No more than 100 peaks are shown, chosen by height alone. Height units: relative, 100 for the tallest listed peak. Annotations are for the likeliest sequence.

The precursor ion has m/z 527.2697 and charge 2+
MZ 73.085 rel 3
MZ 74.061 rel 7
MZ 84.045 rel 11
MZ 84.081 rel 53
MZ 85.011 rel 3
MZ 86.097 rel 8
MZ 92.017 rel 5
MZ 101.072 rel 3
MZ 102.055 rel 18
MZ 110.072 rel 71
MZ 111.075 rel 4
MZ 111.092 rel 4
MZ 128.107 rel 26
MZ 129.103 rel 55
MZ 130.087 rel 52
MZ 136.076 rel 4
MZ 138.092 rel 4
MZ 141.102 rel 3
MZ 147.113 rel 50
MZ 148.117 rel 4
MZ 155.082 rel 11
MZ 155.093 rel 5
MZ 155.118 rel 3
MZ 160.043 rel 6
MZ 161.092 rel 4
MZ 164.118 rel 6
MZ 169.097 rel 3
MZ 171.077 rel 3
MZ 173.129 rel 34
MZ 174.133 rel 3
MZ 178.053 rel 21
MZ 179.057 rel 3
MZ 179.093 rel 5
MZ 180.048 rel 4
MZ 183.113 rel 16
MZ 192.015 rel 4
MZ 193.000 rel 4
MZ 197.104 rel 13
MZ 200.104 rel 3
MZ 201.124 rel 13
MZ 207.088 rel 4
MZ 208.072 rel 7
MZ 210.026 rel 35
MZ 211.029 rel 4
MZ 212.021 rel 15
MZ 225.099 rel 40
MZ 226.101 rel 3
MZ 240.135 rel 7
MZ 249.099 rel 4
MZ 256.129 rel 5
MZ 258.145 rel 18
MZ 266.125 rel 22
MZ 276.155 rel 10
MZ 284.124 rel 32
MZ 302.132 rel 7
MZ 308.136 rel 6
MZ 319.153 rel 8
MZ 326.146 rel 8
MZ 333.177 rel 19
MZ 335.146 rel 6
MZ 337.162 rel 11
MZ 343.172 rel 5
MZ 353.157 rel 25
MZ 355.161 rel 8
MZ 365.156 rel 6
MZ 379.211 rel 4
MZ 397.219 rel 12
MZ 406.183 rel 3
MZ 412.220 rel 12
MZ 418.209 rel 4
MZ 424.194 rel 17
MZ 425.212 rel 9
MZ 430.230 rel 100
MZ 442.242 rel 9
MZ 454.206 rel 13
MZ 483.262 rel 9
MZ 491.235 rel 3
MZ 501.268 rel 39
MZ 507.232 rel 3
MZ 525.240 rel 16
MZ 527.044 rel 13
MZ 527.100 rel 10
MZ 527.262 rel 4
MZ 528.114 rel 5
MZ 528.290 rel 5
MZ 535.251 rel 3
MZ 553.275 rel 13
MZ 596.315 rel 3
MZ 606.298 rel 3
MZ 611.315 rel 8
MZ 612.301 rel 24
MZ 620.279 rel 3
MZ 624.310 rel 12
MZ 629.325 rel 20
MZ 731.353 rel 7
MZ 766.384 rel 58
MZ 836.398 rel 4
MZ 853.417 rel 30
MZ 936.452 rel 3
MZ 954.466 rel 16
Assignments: imm(T) at 74.061 | imm(E-H2O) at 84.045 | imm(K-NH3) at 84.081 | imm(Q) at 101.072 | imm(E) at 102.055 | imm(H) at 110.072 | imm(H) isotope at 111.075 | y(1)-H2O at 129.103 | y(1)-NH3 at 130.087 | internal-AP-CO at 141.102 | y(1) at 147.113 | y(1) isotope at 148.117 | internal-PG at 155.082 | internal-AP at 169.097 | a(2) at 173.129 | a(2) isotope at 174.133 | b(2)-H2O at 183.113 | internal-SH-CO at 197.104 | internal-QA at 200.104 | b(2) at 201.124 | internal-SH-H2O at 207.088 | internal-SH at 225.099 | internal-SH isotope at 226.101 | y(2)-H2O at 258.145 | internal-HQ at 266.125 | y(2) at 276.155 | internal-PGE at 284.124 | internal-TSH-H2O at 308.136 | internal-TSH at 326.146 | y(3) at 333.177 | internal-SHQ-H2O at 335.146 | internal-HQA at 337.162 | internal-SHQ at 353.157 | internal-APGE at 355.161 | a(4) at 397.219 | y(4)-H2O at 412.220 | y(8)-H2O++ at 418.209 | internal-SHQA at 424.194 | b(4) at 425.212 | y(4) at 430.230 | internal-TSHQ at 454.206 | y(5)-H2O at 483.262 | y(5) at 501.268 | b(5) at 553.275 | a(6) at 596.315 | b(6)-H2O at 606.298 | y(6)-H2O at 611.315 | y(6)-NH3 at 612.301 | b(6) at 624.310 | y(6) at 629.325 | y(7) at 766.384 | y(8)-NH3 at 836.398 | y(8) at 853.417 | y(9)-H2O at 936.452 | y(9) at 954.466
Best match: VTSHQAPGEK 99%
Mods: none
Formula: C44H72N14O16
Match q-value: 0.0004
From protein: Zinc-alpha-2-glycoprotein (AZGP1, P25311)
Protein's organism: Homo sapiens

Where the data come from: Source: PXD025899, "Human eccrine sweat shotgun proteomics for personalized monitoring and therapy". Species: Homo sapiens. The sample: material: eccrine sweat; clinical group: healthy. The digesting enzyme was trypsin. These spectra were measured on Q Exactive Plus. Processing: isotope clusters collapsed and converted to charge 1; other peaks left as measured.